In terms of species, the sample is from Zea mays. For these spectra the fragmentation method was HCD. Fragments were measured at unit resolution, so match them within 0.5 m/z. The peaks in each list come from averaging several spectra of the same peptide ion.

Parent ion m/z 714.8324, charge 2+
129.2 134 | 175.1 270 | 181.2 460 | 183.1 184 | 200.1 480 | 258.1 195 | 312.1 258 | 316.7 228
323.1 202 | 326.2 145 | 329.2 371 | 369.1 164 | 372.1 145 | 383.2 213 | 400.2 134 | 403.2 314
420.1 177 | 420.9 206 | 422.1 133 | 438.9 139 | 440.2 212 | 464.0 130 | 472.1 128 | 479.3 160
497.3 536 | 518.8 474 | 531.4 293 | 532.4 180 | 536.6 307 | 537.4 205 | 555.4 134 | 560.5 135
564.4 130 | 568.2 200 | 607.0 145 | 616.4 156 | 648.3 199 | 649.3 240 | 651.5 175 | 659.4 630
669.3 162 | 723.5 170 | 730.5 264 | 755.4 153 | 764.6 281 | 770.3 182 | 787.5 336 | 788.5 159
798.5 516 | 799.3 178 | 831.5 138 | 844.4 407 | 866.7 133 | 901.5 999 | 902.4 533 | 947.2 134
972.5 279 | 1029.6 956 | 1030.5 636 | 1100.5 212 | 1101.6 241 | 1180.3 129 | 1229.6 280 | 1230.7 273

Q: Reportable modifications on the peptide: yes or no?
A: Negative.

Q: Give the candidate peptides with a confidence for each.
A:
- AQEAGAGGGAGAGAGGGGR - 0.99

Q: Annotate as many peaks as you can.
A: 901.5 -> y13 | 1029.6 -> y15 | 1030.5 -> y15+i | 659.4 -> y9 | 902.4 -> y13+i | 200.1 -> b2 | 844.4 -> y12 | 329.2 -> b3 | 787.5 -> y11 | 403.2 -> y5 | 531.4 -> y7 | 1229.6 -> y17 | 972.5 -> y14 | 1230.7 -> y17+i | 175.1 -> y1 | 730.5 -> y10 | 312.1 -> b3-17 | 383.2 -> b4-17 | 1100.5 -> y16 | 440.2 -> b5-17 | 568.2 -> b7-17 | 183.1 -> b2-17 | 788.5 -> y11+i | 400.2 -> b4

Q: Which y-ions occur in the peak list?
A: y1, y5, y7, y9, y10, y11, y12, y13, y14, y15, y16 and y17.